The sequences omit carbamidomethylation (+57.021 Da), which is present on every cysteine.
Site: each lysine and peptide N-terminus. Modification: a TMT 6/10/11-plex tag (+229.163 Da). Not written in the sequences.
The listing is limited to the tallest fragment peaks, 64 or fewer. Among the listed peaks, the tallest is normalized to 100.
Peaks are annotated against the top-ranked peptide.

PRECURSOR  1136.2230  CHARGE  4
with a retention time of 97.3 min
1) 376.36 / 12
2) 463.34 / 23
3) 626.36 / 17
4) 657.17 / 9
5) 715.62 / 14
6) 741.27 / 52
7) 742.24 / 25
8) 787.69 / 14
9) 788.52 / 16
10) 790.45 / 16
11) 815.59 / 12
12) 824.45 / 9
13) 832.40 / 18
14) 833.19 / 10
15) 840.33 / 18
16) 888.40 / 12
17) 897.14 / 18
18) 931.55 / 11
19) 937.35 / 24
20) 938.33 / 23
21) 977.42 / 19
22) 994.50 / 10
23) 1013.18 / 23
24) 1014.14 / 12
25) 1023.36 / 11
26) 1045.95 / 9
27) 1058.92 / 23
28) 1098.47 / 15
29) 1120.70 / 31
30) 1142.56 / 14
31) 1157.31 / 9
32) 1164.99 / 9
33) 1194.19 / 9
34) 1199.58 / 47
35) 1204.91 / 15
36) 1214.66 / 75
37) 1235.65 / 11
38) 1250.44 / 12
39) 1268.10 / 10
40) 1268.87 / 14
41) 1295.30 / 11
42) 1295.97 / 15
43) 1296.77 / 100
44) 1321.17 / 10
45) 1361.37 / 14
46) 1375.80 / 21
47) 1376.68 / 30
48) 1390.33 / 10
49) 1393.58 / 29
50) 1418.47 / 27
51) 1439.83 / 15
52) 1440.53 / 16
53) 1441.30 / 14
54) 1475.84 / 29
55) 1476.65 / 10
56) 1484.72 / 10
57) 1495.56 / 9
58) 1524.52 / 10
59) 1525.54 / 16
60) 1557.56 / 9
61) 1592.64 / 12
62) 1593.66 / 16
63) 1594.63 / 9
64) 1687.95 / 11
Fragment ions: 376.36 y1, 463.34 y2, 626.36 y3, 741.27 y4, 840.33 y5, 1098.47 y7, 1495.56 y10, 1295.97 y20 2+, 1375.80 y21 2+, 1440.53 y22 2+, 1475.84 y23 2+, 1557.56 y24 2+, 790.45 b5, 937.35 b6, 994.50 b7, 1592.64 b12, 1142.56 b18 2+, 1524.52 b25 2+, 977.42 b7-NH3, 742.24 y4 13C
Putative peptide: QLGDFFGM(+15.99)SNSYAECYPATMDDMAVDS(+79.97)DEEVDYSK, moderate, 80% / QLGDFFGMSNSYAECYPATMDDM(+15.99)AVDS(+79.97)DEEVDYSK, very weak, 5% / QLGDFFGMSNSYAECYPATM(+15.99)DDMAVDS(+79.97)DEEVDYSK, very weak, 5%
The doubt is over which residue is modified.
Protein match: Protein Red (IK, Q13123)
Observed mass: 4540.863 Da

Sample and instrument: This sample is of Homo sapiens origin. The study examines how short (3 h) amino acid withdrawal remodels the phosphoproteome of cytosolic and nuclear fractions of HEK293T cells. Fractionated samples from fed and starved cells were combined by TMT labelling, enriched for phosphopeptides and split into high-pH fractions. enzyme=trypsin. Fragmentation was carried out by CID, with Orbitrap Fusion Lumos as the instrument. Fragment masses are of low resolution, good to about 0.5 m/z.